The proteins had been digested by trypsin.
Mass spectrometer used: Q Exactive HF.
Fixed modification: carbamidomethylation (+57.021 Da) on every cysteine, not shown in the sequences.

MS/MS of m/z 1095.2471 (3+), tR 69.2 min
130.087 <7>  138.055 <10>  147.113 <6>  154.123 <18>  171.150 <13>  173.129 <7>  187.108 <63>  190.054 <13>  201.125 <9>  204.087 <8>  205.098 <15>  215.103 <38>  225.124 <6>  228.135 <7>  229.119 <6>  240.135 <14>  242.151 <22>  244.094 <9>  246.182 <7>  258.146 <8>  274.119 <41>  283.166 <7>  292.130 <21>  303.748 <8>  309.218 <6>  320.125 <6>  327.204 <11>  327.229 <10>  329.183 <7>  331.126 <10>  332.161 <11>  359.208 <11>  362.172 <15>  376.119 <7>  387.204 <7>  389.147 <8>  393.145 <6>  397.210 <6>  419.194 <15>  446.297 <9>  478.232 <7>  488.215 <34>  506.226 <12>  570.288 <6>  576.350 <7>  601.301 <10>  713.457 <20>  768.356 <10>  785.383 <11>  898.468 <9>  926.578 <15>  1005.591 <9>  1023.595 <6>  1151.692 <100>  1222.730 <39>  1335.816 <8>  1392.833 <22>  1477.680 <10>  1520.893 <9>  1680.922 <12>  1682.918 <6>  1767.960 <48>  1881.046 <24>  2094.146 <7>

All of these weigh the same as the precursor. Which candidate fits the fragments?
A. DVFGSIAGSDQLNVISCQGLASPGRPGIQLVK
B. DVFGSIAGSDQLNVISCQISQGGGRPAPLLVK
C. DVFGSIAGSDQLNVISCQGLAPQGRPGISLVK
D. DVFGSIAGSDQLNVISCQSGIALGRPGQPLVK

C

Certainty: 0.99
Peak assignments: 130.087 is y1-NH3, 147.113 is y1, 173.129 is int(SI-CO), 187.108 is a2, 201.125 is int(SI), 205.098 is int(FG), 215.103 is b2, 228.135 is int(LN), 240.135 is int(GSI-H2O), 242.151 is int(QL), 244.094 is int(DQ), 246.182 is y2, 258.146 is int(GSI), 274.119 is int(FGS-H2O), 292.130 is int(FGS), 327.204 is int(LNV), 329.183 is int(GSIA), 331.126 is int(SDQ), 362.172 is b3, 419.194 is b4, 446.297 is y4, 478.232 is a5, 488.215 is b5-H2O, 506.226 is b5, 576.350 is y11^2, 601.301 is b6-H2O, 713.457 is y7, 926.578 is y9, 1151.692 is y11, 1222.730 is y12, 1335.816 is y13, 1392.833 is y14, 1520.893 is y15, 1680.922 is y16, 1767.960 is y17, 1881.046 is y18, 2094.146 is y20